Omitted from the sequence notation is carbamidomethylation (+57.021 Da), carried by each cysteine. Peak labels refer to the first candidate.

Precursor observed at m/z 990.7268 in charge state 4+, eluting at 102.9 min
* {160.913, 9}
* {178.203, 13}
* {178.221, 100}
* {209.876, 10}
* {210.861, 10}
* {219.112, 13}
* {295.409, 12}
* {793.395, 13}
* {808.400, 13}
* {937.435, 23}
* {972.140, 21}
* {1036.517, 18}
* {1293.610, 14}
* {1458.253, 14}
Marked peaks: [(937.435, "y8"), (1036.517, "y9"), (1293.610, "y11"), (808.400, "y7"), (219.112, "b2")]
Candidates:
1. AFLDQMNNLPCAMHQIGDVK(gg)GVLEQVEAYQAEAR [60%]

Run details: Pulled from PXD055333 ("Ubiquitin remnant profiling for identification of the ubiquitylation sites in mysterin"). Organism(s): Homo sapiens. Sample conditions: strain: HEK293T; material: cells; genotype: mysterin wild type overexpression; extract: K-ε-GG ubiquitin remnant peptide enrichment. Digestion protease: trypsin. MS/MS on Orbitrap Fusion Lumos, fragmentation by HCD.